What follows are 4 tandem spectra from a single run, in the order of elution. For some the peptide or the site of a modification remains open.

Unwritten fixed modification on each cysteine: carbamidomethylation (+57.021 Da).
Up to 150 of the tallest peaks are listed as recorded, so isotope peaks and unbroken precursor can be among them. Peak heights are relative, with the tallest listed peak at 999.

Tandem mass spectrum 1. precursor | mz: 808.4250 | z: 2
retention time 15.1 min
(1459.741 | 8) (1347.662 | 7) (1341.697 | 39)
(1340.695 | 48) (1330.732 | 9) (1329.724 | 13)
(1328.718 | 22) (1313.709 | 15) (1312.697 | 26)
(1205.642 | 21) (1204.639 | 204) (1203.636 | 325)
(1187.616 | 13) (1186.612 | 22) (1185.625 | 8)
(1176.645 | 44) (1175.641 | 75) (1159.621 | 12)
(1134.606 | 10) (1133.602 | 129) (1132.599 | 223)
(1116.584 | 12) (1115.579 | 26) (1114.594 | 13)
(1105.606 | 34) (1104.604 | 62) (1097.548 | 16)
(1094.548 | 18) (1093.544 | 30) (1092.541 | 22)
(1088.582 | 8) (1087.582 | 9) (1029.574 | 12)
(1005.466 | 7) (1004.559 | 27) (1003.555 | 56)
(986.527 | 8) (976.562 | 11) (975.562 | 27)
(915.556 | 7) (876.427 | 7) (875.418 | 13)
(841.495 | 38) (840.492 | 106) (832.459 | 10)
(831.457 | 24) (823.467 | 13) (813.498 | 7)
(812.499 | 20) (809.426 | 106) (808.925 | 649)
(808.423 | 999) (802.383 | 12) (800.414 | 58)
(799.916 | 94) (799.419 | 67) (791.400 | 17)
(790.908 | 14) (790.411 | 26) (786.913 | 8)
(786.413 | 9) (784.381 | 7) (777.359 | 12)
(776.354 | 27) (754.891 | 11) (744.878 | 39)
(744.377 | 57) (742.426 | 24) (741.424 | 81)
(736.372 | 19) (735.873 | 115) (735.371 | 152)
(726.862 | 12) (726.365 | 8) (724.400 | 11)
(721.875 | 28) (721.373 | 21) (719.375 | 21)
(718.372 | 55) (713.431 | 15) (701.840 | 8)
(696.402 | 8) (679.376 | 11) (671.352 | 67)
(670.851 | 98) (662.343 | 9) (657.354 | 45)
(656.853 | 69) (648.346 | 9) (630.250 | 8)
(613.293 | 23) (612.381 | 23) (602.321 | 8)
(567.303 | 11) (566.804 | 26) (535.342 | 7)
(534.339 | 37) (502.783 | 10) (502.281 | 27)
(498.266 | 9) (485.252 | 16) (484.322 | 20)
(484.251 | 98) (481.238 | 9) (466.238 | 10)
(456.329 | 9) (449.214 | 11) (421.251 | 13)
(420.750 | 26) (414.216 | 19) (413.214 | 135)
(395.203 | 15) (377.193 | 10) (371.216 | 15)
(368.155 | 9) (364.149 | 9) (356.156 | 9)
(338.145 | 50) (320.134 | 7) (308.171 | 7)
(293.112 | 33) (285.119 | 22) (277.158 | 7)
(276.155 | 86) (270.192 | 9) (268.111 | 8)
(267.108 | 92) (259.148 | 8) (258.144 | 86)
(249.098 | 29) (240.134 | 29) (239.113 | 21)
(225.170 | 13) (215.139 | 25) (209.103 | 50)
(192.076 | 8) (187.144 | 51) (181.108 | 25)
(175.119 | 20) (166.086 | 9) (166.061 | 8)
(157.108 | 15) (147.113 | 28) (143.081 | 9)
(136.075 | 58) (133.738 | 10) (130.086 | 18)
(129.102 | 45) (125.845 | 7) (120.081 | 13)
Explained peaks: -
Peptide call: no confident match

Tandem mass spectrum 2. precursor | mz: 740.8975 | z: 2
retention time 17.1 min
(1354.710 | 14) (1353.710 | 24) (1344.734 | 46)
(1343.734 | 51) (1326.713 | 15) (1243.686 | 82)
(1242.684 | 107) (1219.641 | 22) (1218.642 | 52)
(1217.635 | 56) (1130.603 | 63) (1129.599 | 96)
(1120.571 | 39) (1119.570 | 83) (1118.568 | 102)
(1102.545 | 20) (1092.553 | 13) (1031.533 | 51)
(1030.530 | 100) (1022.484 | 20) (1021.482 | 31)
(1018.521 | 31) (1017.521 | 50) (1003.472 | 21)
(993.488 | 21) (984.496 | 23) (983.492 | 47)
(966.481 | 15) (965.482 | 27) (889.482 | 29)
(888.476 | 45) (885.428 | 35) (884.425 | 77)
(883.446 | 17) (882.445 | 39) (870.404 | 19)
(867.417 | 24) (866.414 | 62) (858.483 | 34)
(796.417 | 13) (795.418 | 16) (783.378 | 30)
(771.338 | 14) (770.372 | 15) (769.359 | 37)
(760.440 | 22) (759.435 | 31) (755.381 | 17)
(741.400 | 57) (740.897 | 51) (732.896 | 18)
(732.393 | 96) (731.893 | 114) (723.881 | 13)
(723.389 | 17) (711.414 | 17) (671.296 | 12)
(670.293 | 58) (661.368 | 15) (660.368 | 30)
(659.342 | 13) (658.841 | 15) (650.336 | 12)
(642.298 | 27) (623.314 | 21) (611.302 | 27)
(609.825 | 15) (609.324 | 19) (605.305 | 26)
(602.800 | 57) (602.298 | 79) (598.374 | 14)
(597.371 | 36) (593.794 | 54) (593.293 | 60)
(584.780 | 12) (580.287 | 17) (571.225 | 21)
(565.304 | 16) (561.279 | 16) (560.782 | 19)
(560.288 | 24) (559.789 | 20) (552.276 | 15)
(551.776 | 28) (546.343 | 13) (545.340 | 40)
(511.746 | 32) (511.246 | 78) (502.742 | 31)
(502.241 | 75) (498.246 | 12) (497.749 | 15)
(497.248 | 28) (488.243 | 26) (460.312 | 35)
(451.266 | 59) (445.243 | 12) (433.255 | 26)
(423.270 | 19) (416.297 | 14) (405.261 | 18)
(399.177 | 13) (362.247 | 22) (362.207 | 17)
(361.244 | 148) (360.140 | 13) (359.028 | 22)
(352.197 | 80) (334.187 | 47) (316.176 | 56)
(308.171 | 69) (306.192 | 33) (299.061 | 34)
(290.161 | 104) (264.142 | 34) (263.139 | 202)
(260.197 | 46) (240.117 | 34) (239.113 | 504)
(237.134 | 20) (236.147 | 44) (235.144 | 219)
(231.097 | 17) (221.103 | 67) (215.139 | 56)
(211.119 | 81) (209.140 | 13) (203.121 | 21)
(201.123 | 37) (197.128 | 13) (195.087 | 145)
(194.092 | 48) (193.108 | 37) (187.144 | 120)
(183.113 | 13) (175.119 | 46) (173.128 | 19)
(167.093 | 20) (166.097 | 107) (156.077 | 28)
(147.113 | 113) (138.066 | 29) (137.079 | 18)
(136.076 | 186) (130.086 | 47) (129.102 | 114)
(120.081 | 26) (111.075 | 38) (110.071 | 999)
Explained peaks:
  175.119 y1 +R
  416.297 y3 +KL
  545.340 y4 +E
  660.368 y5 +D
  759.435 y6 +V
  888.476 y7 +E
  1017.521 y8 +E
  1118.568 y9 +T
  559.789 y9(2+)
  1217.635 y10 +V
  609.324 y10(2+)
  263.139 b2 +VY
  362.207 b3 +V
  445.243 b4-H2O
  235.144 a2
  136.076 imm. Y
  137.079 imm. Y 13C
  236.147 a2 13C
  264.142 b2 13C
  546.343 y4 13C
  560.288 y9(2+) 13C
  609.825 y10(2+) 13C
  661.368 y5 13C
  760.440 y6 13C
  889.482 y7 13C
  1018.521 y8 13C
  1119.570 y9 13C
  1120.571 y9 13C2
  1218.642 y10 13C
  1219.641 y10 13C2
Peptide call: VYVTEEVDEKLR picked at isotope +1 (0.90)
Mods: none | Formula: C65H106N16O23 | Monoisotopic mass: 1478.7617 Da | Organism: Coprothermobacter proteolyticus

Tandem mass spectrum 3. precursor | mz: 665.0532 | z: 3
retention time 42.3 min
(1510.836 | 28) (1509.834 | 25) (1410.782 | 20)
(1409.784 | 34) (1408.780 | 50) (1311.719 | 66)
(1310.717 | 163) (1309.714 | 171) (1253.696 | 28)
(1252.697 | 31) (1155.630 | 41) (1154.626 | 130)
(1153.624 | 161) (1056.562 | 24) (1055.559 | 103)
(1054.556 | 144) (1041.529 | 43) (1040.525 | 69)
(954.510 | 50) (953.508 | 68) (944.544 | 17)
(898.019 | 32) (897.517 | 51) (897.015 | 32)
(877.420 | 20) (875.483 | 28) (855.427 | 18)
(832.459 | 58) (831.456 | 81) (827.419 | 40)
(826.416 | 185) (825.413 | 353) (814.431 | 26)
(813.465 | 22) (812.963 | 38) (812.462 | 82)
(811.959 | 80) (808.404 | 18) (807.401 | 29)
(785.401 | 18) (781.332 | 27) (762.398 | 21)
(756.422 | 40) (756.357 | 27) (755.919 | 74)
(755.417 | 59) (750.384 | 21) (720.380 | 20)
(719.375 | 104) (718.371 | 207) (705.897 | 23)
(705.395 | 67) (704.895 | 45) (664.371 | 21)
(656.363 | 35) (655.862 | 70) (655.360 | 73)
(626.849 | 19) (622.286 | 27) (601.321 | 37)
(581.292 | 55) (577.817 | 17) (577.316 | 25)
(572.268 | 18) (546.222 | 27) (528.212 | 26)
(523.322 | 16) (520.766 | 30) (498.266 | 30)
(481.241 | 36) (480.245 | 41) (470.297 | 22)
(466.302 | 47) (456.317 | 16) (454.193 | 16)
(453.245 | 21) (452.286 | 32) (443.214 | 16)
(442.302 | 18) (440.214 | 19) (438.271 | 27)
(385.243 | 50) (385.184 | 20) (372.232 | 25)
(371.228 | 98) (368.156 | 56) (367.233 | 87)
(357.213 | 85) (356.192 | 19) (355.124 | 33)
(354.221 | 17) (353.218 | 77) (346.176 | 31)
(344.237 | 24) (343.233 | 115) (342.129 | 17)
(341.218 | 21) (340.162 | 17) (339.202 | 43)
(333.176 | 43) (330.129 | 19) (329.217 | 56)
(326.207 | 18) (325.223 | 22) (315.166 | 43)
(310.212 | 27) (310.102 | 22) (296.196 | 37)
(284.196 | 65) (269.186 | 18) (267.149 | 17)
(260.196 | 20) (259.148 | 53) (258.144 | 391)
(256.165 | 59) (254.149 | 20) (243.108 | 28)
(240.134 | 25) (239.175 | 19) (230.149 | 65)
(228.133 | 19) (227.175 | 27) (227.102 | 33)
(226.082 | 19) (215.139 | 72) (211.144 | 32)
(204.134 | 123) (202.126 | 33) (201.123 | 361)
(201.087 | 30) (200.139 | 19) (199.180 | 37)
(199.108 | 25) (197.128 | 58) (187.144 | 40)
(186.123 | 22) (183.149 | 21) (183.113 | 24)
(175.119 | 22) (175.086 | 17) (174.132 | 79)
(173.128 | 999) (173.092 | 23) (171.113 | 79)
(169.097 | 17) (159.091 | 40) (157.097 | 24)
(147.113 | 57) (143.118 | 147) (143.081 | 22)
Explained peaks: -
Peptide call: no peptide assigned

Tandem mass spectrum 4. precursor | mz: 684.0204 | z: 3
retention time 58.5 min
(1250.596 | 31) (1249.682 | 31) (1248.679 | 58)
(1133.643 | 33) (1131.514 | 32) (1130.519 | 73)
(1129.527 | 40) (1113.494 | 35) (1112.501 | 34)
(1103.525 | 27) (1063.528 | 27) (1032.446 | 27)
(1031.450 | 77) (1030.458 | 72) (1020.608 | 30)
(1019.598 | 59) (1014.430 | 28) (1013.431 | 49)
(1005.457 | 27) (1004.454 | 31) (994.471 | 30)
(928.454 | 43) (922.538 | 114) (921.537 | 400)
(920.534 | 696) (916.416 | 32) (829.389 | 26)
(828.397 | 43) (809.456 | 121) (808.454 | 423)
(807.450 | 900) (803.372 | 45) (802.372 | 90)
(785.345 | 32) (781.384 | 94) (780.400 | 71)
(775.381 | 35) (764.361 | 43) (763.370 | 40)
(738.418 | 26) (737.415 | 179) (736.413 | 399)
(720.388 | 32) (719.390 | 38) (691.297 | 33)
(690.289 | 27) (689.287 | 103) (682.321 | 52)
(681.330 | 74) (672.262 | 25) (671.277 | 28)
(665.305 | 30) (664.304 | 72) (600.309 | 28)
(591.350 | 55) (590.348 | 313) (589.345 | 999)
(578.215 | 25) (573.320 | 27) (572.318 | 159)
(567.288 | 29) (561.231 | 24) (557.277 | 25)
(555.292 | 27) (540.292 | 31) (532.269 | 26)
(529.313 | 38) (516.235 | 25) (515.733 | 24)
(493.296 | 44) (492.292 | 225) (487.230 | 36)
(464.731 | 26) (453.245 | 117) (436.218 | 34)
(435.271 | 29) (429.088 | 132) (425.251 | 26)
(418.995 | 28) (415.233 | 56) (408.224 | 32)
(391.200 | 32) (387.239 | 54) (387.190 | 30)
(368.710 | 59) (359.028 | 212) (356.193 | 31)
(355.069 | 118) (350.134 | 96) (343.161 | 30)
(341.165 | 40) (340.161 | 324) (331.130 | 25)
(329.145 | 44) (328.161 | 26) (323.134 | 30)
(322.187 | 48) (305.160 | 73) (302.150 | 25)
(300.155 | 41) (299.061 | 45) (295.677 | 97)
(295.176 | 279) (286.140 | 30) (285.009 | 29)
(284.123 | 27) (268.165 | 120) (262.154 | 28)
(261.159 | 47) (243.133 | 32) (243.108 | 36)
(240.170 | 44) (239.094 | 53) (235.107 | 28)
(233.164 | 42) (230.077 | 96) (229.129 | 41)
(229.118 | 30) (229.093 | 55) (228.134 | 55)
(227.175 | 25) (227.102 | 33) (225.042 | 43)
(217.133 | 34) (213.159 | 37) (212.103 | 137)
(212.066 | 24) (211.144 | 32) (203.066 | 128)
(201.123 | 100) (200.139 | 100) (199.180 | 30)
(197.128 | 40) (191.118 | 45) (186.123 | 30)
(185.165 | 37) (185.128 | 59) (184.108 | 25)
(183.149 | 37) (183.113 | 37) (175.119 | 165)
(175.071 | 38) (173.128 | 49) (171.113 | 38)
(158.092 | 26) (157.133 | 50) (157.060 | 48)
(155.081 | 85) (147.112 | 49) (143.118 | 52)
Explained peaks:
  175.119 y1 +R
  322.187 y2 +F
  435.271 y3 +I
  492.292 y4 +G
  589.345 y5 +P
  295.176 y5(2+)
  736.413 y6 +F
  368.710 y6(2+)
  807.450 y7 +A
  920.534 y8 +L
  1019.598 y9 +V
  1133.643 y10 +N
  203.066 b2 +SD
  350.134 b3 +F
  561.231 b5 +PN
  689.287 b6 +Q
  802.372 b7 +I
  916.416 b8 +N
  1030.458 b9 +N
  1129.527 b10 +V
  158.092 y1-NH3
  305.160 y2-NH3
  572.318 y5-NH3
  719.390 y6-NH3
  671.277 b6-H2O
  672.262 b6-NH3
  785.345 b7-NH3
  1013.431 b9-NH3
  1112.501 b10-NH3
  175.071 a2
  143.118 int. GI-CO
  155.081 int. PG
  157.133 int. LA-CO
  171.113 int. GI
  184.108 int. PN-CO
  185.128 int. LA
  185.165 int. VL-CO
  200.139 int. IN-CO
  212.103 int. PN
  213.159 int. VL
  228.134 int. IN
  229.093 int. NN
  233.164 int. IF-CO
  243.108 int. NQ
  261.159 int. IF
  268.165 int. PGI
  302.150 int. FPG
  328.161 int. NNV
  340.161 int. PNQ
  356.193 int. NQI
  415.233 int. FPGI
  453.245 int. PNQI
  487.230 int. FPNQ
  567.288 int. PNQIN
  681.330 int. PNQINN
  295.677 y5(2+) 13C
  341.165 int. PNQ 13C
  493.296 y4 13C
  573.320 y5-NH3 13C
  590.348 y5 13C
  591.350 y5 13C2
  690.289 b6 13C
  720.388 y6-NH3 13C
  737.415 y6 13C
  738.418 y6 13C2
  803.372 b7 13C
  808.454 y7 13C
  809.456 y7 13C2
  921.537 y8 13C
  922.538 y8 13C2
  1014.430 b9-NH3 13C
  1020.608 y9 13C
Peptide call: SDFPNQINNVLAFPGIFR picked at isotope +1 (0.40); SDFPNQIN[Deamidated]NVLAFPGIFR (0.30); SDFPNQINN[Deamidated]VLAFPGIFR (0.20)

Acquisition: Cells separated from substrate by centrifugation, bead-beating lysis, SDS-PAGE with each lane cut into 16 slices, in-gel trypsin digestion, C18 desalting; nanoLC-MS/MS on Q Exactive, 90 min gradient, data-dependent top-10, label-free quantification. Experimental condition: organism: SEM1b microbial consortium (Ruminiclostridium thermocellum, Coprothermobacter proteolyticus, Methanothermobacter thermautotrophicus and others); material: cells from culture; medium: spruce cellulose medium; time: 13 h. Protease: trypsin. Instrument: Q Exactive, HCD.